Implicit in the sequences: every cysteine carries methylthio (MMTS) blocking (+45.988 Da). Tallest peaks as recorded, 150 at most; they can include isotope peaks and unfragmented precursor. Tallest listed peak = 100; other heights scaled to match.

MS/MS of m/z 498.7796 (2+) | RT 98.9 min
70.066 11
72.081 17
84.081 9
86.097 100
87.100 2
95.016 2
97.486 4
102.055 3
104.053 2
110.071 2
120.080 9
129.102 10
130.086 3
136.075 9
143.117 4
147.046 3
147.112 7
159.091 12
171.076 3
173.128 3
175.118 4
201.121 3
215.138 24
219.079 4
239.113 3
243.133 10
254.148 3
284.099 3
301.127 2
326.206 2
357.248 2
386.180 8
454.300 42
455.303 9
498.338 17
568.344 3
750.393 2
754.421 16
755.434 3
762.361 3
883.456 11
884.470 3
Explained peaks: 147.112 (y(1) +K), 357.248 (y(3) +PI), 454.300 (y(4) +P), 568.344 (y(5) +N), 754.421 (y(6) +W), 883.456 (y(7) +E), 243.133 (b(2) +IE), 129.102 (y(1)-H2O), 130.086 (y(1)-NH3), 215.138 (a(2)), 301.127 (int. WN), 70.066 (immonium P), 84.081 (immonium K-NH3), 86.097 (immonium L/I), 102.055 (immonium E), 159.091 (immonium W), 87.100 (immonium L/I isotope), 455.303 (y(4) isotope)
Shortlist:
* IEWNPPIK (99%)
Elemental formula: C48H73N11O12; Explained intensity: 71%; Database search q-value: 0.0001; Residues whose order the peaks leave open: P6-I7

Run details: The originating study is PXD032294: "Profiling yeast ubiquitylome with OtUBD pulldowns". The sample comes from Saccharomyces cerevisiae. The sample: material: whole cell lysate, affinity pulldown eluate; medium: YPD; time: mid-exponential phase. The protease used was trypsin. Recorded on Q Exactive.